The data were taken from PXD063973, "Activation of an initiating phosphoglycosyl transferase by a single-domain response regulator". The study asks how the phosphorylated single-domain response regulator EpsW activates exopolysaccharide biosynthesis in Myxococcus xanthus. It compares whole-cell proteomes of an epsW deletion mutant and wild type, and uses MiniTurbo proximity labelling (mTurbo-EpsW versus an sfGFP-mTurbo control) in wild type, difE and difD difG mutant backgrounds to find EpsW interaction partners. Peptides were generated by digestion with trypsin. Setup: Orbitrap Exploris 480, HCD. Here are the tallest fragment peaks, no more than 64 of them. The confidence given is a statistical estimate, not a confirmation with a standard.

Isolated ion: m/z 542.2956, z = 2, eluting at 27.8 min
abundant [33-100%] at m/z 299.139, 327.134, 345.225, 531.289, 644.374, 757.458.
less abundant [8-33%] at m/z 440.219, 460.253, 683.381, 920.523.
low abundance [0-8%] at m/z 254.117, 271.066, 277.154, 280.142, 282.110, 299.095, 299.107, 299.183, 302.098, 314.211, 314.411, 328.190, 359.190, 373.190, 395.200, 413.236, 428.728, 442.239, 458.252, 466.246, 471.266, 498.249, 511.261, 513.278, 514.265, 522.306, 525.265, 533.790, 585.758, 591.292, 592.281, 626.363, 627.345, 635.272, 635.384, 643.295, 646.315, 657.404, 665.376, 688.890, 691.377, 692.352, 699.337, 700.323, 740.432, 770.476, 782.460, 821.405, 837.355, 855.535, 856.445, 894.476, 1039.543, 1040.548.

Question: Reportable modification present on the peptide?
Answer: None.

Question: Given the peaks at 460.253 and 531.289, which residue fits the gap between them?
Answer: The spacing comes out at 71.036. That corresponds to alanine (A), residue mass 71.037.

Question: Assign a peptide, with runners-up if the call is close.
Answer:
* YYLIADIGR	0.99

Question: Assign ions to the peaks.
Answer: 277.154: internal YL | 299.139: a2 | 327.134: b2 | 345.225: y3 | 440.219: b3 | 442.239: y4-H2O | 460.253: y4 | 513.278: y5-H2O | 514.265: y5-NH3 | 531.289: y5 | 626.363: y6-H2O | 627.345: y6-NH3 | 644.374: y6 | 740.432: y7-NH3 | 757.458: y7 | 920.523: y8

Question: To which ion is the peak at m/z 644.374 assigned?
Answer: Assignment for m/z 644.374: y6, i.e. the last 6 residues (IADIGR), charge 1+.

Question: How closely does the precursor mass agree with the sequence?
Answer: The computed m/z is 542.2953; the error is therefore +0.6 ppm.

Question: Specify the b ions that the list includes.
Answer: b2 and b3.